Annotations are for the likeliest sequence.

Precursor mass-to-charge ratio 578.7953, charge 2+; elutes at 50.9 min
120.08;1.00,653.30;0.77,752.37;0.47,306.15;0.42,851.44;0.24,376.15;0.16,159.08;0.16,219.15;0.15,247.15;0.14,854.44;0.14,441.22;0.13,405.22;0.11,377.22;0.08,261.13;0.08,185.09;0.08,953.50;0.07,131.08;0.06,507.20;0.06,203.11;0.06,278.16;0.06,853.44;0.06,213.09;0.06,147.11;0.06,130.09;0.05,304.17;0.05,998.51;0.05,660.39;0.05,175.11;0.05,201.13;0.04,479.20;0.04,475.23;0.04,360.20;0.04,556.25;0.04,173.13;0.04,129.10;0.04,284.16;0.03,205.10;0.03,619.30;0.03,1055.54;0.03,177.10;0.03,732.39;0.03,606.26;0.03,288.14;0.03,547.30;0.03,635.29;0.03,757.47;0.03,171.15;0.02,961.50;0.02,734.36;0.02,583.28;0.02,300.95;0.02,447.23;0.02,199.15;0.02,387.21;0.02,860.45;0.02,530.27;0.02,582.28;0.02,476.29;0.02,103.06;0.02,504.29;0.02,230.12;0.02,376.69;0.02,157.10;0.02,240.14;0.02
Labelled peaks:
- 147.11: y1 +K
- 278.16: y2 +M
- 441.22: y3 +Y
- 556.25: y4 +D
- 653.30: y5 +P
- 752.37: y6 +V
- 376.69: y6 2+
- 851.44: y7 +V
- 998.51: y8 +F
- 1055.54: y9 +G
- 159.08: b2 +TG
- 306.15: b3 +F
- 405.22: b4 +V
- 504.29: b5 +V
- 129.10: y1-H2O
- 130.09: y1-NH3
- 635.29: y5-H2O
- 734.36: y6-H2O
- 288.14: b3-H2O
- 387.21: b4-H2O
- 131.08: a2
- 377.22: a4
- 476.29: a5
- 171.15: int. VV-CO
- 177.10: int. GF-CO
- 185.09: int. PD-CO
- 199.15: int. VV
- 205.10: int. GF
- 213.09: int. PD
- 219.15: int. FV-CO
- 247.15: int. FV
- 304.17: int. GFV
- 376.15: int. PDY
- 475.23: int. VPDY
- 507.20: int. PDYM
- 120.08: immonium F
ID: TGFVVPDYMK
Conf.: confident
Modifications: none | Formula: C54H81N11O15S | Precursor mass error: +10.9 ppm | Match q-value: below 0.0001 | Order taken from the database: none
Probably mixed in: HQAPLLITQLNAMQR, charge 3, m/z 578.66; its peaks: b5 547.30, y5 619.30, b6 660.39, y6 732.39, y7 860.45, y8 961.50

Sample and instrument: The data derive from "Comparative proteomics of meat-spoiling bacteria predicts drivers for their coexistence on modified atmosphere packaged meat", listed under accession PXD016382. Recorded for this sample: material: bacterial cells; medium: meat simulation medium; time: exponential growth phase. Enzyme: trypsin. The instrument was Q Exactive HF-X, and the fragmentation method was HCD.